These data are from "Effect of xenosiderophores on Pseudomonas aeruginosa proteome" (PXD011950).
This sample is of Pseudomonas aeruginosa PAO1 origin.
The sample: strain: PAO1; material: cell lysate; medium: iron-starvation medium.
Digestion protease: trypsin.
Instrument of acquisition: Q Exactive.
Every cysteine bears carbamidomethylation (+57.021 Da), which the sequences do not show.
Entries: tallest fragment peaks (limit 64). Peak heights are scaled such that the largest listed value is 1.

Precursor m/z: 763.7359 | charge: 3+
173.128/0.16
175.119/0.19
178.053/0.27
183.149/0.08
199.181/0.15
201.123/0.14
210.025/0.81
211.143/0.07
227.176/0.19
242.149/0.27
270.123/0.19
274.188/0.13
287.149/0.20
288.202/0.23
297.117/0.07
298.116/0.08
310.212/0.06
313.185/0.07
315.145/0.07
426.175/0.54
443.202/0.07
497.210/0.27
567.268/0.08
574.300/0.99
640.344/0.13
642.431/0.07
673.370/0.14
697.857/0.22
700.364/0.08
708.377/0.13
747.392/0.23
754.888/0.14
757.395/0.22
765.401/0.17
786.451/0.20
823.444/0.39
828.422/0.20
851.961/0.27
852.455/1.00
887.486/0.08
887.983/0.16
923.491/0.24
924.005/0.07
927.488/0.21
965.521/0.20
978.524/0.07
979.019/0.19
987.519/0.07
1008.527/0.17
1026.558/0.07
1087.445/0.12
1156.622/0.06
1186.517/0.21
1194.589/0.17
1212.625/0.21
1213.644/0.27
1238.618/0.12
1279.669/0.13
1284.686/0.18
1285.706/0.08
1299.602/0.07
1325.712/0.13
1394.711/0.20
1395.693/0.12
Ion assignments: 175.12 is y1, 274.19 is y2, 287.15 is a2, 298.12 is b2-17, 310.21 is internal PIV, 315.15 is b2, 426.18 is b3-17, 443.20 is b3, 497.21 is b4-17, 567.27 is b5-18, 640.34 is y12^2, 697.86 is y13^2, 708.38 is y6, 747.39 is y14^2, 757.40 is precursor-18^3, 765.40 is y7, 852.46 is y16^2, 887.98 is y17^2, 923.49 is y18^2, 965.52 is y9, 978.52 is y19-18^2, 979.02 is y19-17^2, 987.52 is y19^2, 1279.67 is y12, 1394.71 is y13
Call: QWQAAPIVN[+0.9840]GEKLSGPAHEVR with an M+1 precursor
ID confidence: very likely
PTMs: deamidation on N9
Molecular formula: C101H158N30O31
Theoretical neutral mass: 2287.1709 Da
Cleavages seen: 12 of 20
Source protein: Bifunctional protein PutA (putA, Q9I5F6)
Protein positions: 566-586
Taxon: Pseudomonas aeruginosa
Observed mass: 2288.186 Da (M+1 peak)